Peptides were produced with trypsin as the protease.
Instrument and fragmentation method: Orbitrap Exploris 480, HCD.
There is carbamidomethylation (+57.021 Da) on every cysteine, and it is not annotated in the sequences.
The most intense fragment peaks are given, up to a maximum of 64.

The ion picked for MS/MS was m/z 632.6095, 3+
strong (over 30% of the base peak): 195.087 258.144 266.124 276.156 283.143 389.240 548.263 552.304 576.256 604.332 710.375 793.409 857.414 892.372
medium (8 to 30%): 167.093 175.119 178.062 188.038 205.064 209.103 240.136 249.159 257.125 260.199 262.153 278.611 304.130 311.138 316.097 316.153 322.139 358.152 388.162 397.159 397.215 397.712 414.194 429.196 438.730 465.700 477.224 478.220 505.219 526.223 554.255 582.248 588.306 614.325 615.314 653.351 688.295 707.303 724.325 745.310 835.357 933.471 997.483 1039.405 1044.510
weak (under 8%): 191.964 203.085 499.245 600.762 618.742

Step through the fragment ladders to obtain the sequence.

In neutral form, the 3+ precursor at m/z 632.6095 has a mass of 1894.807 Da.

The y-ion series, read from the C-terminus, with a start of 19.018 (water plus a proton):
y2 276.156: +257.138 = a gap that fits E + K, or R + T (order open)
y3 389.240: +113.084 = L/I
y4 552.304: +163.064 = Y
y5 653.351: +101.047 = T
y6 710.375: +57.024 = G
y7 857.414: +147.039 = M(+15.99)
Mass difference, last y ion to MH+: 1038.40 = a stretch of undetermined residues

b series, read from the N-terminus, beginning at a proton (1.007):
b2 311.138: +310.131 = a gap that fits F + Y (order open)
b4 505.219: +194.081 = a gap that fits G + H (order open)
b5 576.256: +71.037 = A
b6 707.303: +131.047 = M
b7 835.357: +128.054 = Q
b8 892.372: +57.015 = G
b9 1039.405: +147.033 = M(+15.99)

These steps get as far as <gap 310.131><gap 194.081>AMQGM(ox)M(ox)GTYL<gap 257.138>, leaving the gaps open. I and L are not distinguished.

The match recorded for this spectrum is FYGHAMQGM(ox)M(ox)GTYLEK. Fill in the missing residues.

- FY: calculated 310.132, observed 310.131
- GH: calculated 194.080, observed 194.081
- EK: calculated 257.138, observed 257.138
Calculated mass 1894.805 Da; observed 1894.807 Da.

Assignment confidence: 0.99
Ions assigned: 276.156 (y2) | 389.240 (y3) | 552.304 (y4) | 653.351 (y5) | 710.375 (y6) | 857.414 (y7) | 311.138 (b2) | 505.219 (b4) | 576.256 (b5) | 707.303 (b6) | 835.357 (b7) | 892.372 (b8) | 1039.405 (b9) | 258.144 (y2-H2O) | 793.409 (y7-CH4SO) | 283.143 (a2) | 477.224 (a4) | 548.263 (a5) | 167.093 (internal GH-CO) | 195.087 (internal GH) | 203.085 (internal AM) | 205.064 (internal GM(ox)) | 209.103 (internal HA) | 266.124 (internal GHA) | 304.130 (internal GTY-H2O) | 322.139 (internal GTY) | 358.152 (internal YGH) | 388.162 (internal AMQG)